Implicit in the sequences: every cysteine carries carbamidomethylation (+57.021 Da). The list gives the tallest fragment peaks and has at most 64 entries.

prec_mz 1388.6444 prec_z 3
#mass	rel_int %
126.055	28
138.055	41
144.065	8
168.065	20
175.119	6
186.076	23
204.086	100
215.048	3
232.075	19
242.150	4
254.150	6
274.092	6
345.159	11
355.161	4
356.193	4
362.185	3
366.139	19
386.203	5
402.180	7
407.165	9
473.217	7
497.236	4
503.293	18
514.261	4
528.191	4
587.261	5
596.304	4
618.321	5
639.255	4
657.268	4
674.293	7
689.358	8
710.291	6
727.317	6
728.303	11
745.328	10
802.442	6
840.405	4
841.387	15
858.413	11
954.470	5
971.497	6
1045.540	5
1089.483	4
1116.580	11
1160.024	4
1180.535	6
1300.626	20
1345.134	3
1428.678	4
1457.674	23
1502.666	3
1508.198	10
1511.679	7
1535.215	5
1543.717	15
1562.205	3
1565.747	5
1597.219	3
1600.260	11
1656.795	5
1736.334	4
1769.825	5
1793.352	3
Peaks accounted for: [(175.119, "y1"), (503.293, "y4"), (618.321, "y5"), (689.358, "y6"), (802.442, "y7"), (1045.540, "y9"), (1116.580, "y10"), (1597.219, "y28^2"), (232.075, "b2"), (345.159, "b3"), (473.217, "b4"), (587.261, "b5"), (674.293, "b6"), (745.328, "b7"), (858.413, "b8"), (971.497, "b9"), (1502.666, "y13-NH3"), (657.268, "b6-NH3"), (727.317, "b7-H2O"), (728.303, "b7-NH3"), (840.405, "b8-H2O"), (841.387, "b8-NH3"), (954.470, "b9-NH3"), (356.193, "int. LQN"), (386.203, "int. NSAI"), (402.180, "int. CLQ")]
Likeliest peptide: ACLQNSAIIATP(ox)EQLQAAYEDGFHQCDAGWLADQTVR
How sure: 0.30
Measured neutral mass: 4162.911 Da

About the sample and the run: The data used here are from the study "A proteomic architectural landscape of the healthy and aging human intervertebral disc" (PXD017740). Sample organism: Homo sapiens. Proteins were cut into peptides with trypsin. Instrument = Orbitrap Fusion Lumos; fragmentation = HCD.